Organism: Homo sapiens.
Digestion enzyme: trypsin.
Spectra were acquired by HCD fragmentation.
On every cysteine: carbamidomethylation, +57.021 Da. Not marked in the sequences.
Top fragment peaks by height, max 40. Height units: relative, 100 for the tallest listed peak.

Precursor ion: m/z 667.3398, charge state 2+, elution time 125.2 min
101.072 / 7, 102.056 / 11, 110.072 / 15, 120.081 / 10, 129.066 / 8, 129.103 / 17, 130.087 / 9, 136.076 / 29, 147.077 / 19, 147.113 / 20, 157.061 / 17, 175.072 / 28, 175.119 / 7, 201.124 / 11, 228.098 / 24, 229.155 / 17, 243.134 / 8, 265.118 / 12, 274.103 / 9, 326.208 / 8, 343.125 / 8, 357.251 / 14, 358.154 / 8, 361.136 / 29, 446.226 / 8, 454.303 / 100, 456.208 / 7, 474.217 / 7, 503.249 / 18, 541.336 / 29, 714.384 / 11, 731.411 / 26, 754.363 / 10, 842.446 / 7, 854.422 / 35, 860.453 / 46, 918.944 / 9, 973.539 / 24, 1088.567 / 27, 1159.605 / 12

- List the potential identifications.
  SSADLEW[Trp->Kynurenin]SPPLK (90%)

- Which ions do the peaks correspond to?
  147.113 y1; 357.251 y3; 454.303 y4; 541.336 y5; 731.411 y6; 860.453 y7; 973.539 y8; 1088.567 y9; 1159.605 y10; 175.072 b2; 361.136 b4; 474.217 b5; 129.103 y1-H2O; 130.087 y1-NH3; 714.384 y6-NH3; 842.446 y7-H2O; 157.061 b2-H2O; 228.098 b3-H2O; 343.125 b4-H2O; 456.208 b5-H2O; 147.077 a2; 446.226 a5; 243.134 internal LE; 274.103 internal SAD; 102.056 immonium E

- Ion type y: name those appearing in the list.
  y1, y3, y4, y5, y6, y7, y8, y9 and y10.

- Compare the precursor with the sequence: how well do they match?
  The m/z should be 667.3353 in theory, so the error is +6.7 ppm.

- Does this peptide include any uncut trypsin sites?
  Zero.